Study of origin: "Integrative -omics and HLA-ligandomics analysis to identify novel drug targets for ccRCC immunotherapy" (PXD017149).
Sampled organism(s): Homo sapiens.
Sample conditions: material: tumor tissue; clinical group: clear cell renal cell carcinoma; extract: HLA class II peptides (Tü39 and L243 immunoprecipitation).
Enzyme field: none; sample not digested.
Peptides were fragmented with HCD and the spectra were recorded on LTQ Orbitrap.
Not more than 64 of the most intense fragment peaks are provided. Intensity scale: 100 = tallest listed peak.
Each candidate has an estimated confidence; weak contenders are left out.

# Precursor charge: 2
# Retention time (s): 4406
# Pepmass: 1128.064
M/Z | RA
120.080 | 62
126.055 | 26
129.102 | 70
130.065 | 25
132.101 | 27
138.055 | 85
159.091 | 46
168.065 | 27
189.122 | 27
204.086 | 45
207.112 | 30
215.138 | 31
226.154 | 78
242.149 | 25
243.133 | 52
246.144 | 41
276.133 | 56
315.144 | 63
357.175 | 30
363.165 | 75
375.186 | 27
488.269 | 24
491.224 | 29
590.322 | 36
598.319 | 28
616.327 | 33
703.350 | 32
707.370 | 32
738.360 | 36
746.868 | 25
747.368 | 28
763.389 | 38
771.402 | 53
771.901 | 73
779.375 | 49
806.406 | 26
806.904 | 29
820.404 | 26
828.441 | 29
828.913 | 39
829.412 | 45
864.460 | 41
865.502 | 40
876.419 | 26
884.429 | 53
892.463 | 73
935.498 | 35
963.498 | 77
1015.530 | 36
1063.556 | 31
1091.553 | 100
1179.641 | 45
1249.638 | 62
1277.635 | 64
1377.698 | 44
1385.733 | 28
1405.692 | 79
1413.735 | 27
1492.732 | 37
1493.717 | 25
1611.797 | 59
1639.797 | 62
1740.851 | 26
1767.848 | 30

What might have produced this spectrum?
1) [Gln->pyro-Glu]-QDPKGNRIAQWQSFQLEGGL [99%]

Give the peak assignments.
| m/z | ion |
|---|---|
| 1091.553 | b10 |
| 1405.692 | b12 |
| 226.154 | int PK |
| 963.498 | b9 |
| 363.165 | int QSF |
| 892.463 | b8 |
| 1277.635 | b11 |
| 315.144 | int QW |
| 1249.638 | a11 |
| 1639.797 | b14 |
| 120.080 | Imm-F |
| 1611.797 | a14 |
| 276.133 | int FQ |
| 884.429 | b15(2+) |
| 243.133 | int LE |
| 779.375 | b7 |
| 159.091 | Imm-W |
| 1377.698 | a12 |
| 246.144 | y3 |
| 864.460 | a8 |
| 763.389 | y7 |
| 1492.732 | b13 |
| 738.360 | b13-17(2+) |
| 935.498 | a9 |
| 616.327 | y6 |
| 703.350 | b12(2+) |
| 215.138 | int LE-28 |
| 1063.556 | a10 |
| 1767.848 | b15 |
| 357.175 | y4-18 |
| 491.224 | b5-18 |
| 598.319 | y6-18 |
| 747.368 | b13(2+) isotope |
| 189.122 | y2 |
| 375.186 | y4 |
| 132.101 | y1 |
| 820.404 | b14(2+) |
| 746.868 | b13(2+) |
| 242.149 | int QL |
| 488.269 | y5 |

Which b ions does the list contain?
b7, b8, b9, b10, b11, b12, b13, b14 and b15.